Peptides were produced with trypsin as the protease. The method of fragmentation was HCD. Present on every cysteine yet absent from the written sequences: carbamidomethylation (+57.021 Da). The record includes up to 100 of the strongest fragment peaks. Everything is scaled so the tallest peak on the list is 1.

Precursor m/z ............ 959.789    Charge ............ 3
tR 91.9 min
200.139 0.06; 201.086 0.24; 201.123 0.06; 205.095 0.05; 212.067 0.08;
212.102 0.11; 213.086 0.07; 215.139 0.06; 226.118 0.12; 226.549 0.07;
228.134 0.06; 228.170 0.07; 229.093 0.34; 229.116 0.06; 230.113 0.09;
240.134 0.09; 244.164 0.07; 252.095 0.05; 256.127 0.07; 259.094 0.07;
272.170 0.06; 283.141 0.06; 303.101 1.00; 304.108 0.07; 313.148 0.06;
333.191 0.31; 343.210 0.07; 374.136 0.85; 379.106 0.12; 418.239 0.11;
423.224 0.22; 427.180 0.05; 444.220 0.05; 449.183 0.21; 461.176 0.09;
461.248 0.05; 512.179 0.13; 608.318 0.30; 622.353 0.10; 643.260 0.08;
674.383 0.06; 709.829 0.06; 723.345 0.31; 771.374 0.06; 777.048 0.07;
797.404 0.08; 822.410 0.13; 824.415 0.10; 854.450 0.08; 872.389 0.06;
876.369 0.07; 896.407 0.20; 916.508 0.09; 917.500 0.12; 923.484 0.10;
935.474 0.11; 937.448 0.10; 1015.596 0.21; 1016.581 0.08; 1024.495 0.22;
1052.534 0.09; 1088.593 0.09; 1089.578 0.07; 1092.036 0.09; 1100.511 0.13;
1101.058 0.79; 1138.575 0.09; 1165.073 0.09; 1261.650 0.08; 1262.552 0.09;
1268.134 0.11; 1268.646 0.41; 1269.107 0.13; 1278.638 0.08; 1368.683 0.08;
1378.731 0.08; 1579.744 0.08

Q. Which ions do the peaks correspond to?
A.
  333.191 y2 +WK
  461.248 y3 +Q
  608.318 y4 +F
  723.345 y5 +D
  822.410 y6 +V
  1278.638 y10
  1579.744 y13 +SDV
  854.450 y14^2 +K
  1052.534 y18^2
  1101.058 y19^2 +P
  303.101 b2 +[Acetyl]-ME
  374.136 b3 +A
  461.176 b4 +S
  444.220 y3-NH3
  917.500 y7-H2O
  200.139 internal AK
  201.086 internal EA
  201.123 internal VT
  229.116 internal LD
  423.224 internal PPLD
  622.353 internal PPLDAK

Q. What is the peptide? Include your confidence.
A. [Acetyl]-MEASSEPPLDAKSDVTNQLVDFQWK, probability 0.99

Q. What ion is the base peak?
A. m/z: 303.101 | Ion: b2 | Description: the first 2 residues (ME), charge 1+